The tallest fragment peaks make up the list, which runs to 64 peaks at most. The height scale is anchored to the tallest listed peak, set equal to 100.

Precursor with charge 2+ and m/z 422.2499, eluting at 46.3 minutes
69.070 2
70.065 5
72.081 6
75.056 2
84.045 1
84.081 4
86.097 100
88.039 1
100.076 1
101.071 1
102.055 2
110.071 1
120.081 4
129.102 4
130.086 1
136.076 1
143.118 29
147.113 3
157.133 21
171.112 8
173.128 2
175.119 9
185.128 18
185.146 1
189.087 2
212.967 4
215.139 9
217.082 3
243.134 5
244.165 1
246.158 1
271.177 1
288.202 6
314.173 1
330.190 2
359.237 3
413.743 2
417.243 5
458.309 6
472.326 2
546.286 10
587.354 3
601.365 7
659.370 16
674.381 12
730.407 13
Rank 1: IAIEEIR, confident, 98%
Molecular formula: C37H66N10O12
Mass error: -1.1 ppm
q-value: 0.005
Measured neutral mass: 842.485 Da
Order taken from the database: none
Interpreted peaks:
imm. E-H2O: 84.045
imm. L/I: 86.097
imm. E: 102.055
a2: 157.133
y1: 175.119
b2: 185.128
internal IE-CO: 215.139
internal IE: 243.134
y2-NH3: 271.177
y2: 288.202
y5 2+: 330.190
y3: 417.243
y4: 546.286
y5: 659.370
y6: 730.407
Probable second peptide in the scan: GISEVLAR [z=2] - b2 171.112, y2 246.158, y3 359.237, y4 458.309, y5 587.354, y6 674.381

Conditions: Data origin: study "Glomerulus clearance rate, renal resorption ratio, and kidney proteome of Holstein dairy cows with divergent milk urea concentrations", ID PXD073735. The biological material was derived from Bos taurus. Sample conditions: strain: German Holstein; material: kidney cortex and medulla; medium: total mixed ration, 15% crude protein. The peptides result from digestion with trypsin. Acquisition was done on Q Exactive HF.